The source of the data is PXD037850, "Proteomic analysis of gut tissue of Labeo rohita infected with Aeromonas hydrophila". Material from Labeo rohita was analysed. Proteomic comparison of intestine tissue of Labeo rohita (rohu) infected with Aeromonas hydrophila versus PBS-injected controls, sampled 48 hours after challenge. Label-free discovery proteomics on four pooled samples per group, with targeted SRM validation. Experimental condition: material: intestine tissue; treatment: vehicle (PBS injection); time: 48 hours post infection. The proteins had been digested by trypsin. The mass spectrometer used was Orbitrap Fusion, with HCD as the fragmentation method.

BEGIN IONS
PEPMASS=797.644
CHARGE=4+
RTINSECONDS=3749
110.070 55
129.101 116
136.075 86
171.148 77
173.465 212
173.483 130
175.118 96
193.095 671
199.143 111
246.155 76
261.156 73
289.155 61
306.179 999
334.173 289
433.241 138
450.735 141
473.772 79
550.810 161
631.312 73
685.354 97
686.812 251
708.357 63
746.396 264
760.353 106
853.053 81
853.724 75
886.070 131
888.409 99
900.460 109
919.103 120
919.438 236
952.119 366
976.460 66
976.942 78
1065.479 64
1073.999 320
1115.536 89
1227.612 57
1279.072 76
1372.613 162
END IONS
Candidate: (+57.02)-YIVVVTDGHPVTGYKEPC(+57.02)GGIQEAANEAR
Estimated confidence: 35%
Close rivals: something unlisted (confidence 65%)
Neutral mass: 3186.547 Da
Matched peaks:
imm H: 110.070
imm Y: 136.075
int. VV-CO: 171.148
y1: 175.118
a1: 193.095
int. VV: 199.143
y2: 246.155
a2: 306.179
b2: 334.173
b3: 433.241
y6: 631.312
y13(2+): 686.812
y7: 760.353
y24(3+): 853.053
y25(3+): 886.070
y8: 888.409
y26(3+): 919.103
y26(3+)+i: 919.438
y27(3+): 952.119
y20-NH3(2+): 1065.479
y20(2+): 1073.999
y11: 1115.536
y24(2+): 1279.072
y13: 1372.613